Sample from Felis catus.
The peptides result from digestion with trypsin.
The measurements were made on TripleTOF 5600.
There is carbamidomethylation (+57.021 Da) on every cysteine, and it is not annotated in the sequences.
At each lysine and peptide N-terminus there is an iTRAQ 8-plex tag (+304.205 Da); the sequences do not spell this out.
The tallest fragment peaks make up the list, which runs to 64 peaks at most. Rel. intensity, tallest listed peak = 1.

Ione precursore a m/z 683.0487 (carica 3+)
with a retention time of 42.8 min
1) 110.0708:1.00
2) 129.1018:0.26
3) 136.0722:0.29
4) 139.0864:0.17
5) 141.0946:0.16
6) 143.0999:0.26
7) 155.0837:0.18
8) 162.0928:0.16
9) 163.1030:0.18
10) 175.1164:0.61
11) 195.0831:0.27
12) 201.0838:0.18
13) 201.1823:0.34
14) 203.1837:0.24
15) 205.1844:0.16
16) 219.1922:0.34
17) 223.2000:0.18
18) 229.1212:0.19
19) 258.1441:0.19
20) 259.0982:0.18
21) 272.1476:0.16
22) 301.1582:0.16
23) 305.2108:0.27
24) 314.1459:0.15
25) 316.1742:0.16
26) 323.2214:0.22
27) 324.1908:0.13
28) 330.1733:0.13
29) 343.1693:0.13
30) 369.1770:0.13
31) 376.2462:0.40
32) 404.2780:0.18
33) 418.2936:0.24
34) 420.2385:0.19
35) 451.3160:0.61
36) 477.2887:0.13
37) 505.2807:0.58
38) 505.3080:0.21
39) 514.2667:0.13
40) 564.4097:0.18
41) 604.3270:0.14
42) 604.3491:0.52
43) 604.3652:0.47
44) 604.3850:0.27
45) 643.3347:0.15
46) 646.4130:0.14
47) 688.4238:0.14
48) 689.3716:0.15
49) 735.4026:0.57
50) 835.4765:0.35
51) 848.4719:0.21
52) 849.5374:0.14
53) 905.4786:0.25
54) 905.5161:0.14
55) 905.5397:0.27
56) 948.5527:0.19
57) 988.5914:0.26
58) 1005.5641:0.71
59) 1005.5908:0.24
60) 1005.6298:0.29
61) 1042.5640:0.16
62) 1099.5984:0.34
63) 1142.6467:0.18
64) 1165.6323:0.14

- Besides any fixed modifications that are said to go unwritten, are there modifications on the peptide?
  Negative.

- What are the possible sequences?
  AEVMLGHGLFSLLAER, 99%

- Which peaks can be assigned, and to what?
  - 110.0708: imm H
- 1005.5641: y9
- 175.1164: y1
- 735.4026: b4
- 604.3652: b3
- 376.2462: b1
- 835.4765: y7
- 1099.5984: b8
- 305.2108: intact tag
- 848.4719: b5
- 948.5527: y8
- 1142.6467: y10
- 1042.5640: b7
- 905.5161: b6
- 477.2887: a2

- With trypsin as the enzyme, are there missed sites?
  No missed sites.

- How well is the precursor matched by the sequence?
  The calculated value is m/z 683.0486, and the resulting error is +0.2 ppm.